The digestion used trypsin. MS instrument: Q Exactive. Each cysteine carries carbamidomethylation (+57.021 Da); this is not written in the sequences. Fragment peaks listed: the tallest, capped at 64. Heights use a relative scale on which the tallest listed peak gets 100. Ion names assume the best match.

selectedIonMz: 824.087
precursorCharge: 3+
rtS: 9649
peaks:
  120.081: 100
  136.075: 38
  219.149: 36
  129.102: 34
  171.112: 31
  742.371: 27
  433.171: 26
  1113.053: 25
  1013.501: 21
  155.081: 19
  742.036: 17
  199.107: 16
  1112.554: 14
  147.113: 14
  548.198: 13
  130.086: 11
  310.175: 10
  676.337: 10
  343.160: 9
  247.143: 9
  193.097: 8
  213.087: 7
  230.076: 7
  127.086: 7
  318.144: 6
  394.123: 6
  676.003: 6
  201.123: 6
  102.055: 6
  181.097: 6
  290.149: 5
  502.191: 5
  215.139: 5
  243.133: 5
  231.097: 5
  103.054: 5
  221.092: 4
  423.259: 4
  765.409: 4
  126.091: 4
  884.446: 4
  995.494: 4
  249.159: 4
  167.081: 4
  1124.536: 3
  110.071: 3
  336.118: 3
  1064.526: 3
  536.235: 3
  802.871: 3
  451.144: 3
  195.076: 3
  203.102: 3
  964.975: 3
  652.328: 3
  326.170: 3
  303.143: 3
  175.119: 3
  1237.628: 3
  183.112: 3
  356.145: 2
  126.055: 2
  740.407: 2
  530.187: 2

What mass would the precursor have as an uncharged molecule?
Mass (neutral) 2469.239 Da, computed as (m/z − 1.00728) × 3.

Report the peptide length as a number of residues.
21 residues long.

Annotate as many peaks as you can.
147.113 -> y1; 310.175 -> y2; 423.259 -> y3; 652.328 -> y5; 765.409 -> y6; 995.494 -> y8; 1124.536 -> y9; 1237.628 -> y10; 964.975 -> y16 2+; 1013.501 -> y17 2+; 1112.554 -> y19 2+; 742.036 -> y19 3+; 247.143 -> b2; 129.102 -> y1-H2O; 130.086 -> y1-NH3; 219.149 -> a2; 127.086 -> internal PG-CO; 155.081 -> internal PG; 171.112 -> internal PT-CO; 181.097 -> internal PT-H2O; 193.097 -> internal GY-CO; 199.107 -> internal PT; 203.102 -> internal ET-CO; 213.087 -> internal ET-H2O; 215.139 -> internal LE-CO; 221.092 -> internal GY; 230.076 -> internal ND; 231.097 -> internal ET; 243.133 -> internal LE; 318.144 -> internal PGY; 336.118 -> internal GYD; 343.160 -> internal IND; 394.123 -> internal YDD; 433.171 -> internal PGYD; 451.144 -> internal GYDD; 548.198 -> internal PGYDD; 102.055 -> imm. E; 120.081 -> imm. F; 136.075 -> imm. Y; 742.371 -> y19 3+ isotope; 1113.053 -> y19 2+ isotope

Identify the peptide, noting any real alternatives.
FVPTPGYDDLKLETEINDLYK
ID confidence: 99%
Alternative assignments: none close